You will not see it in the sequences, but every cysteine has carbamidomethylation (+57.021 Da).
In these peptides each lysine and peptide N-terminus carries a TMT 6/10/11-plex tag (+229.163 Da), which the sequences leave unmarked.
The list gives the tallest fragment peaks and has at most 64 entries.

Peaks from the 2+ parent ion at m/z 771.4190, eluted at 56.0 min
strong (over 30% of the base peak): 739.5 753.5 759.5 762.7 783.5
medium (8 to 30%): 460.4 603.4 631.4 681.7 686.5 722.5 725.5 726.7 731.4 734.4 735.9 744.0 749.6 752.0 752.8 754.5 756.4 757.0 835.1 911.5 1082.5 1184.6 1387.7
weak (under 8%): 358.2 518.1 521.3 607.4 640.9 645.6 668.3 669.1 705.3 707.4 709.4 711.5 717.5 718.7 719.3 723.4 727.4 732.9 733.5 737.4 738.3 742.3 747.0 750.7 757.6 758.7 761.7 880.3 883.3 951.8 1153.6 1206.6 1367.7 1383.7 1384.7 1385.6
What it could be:
1) QCLQPPEATLR: 99%
PTMs: only the fixed ones; Calculated mass: 1540.8235 Da; Precursor error: -0.0 ppm; Species: Homo sapiens; Precursor neutral mass: 1540.823 Da
Identified fragments: y4 = 460.4, y6 = 686.5, y7 = 783.5, y8 = 911.5, y10 = 1184.6, b1 = 358.2, b3 = 631.4, b4 = 759.5, b7 = 1082.5, b8 = 1153.6, b10 = 1367.7, y6-H2O = 668.3, b4-NH3 = 742.3, a3 = 603.4, a4 = 731.4, precursor-H2O++ = 762.7

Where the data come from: The biological material was derived from Homo sapiens. Sample conditions: fraction: 17. The sample was digested using trypsin. Acquisition: CID on Orbitrap Fusion Lumos. MS2 resolution: low (0.5 m/z tolerance).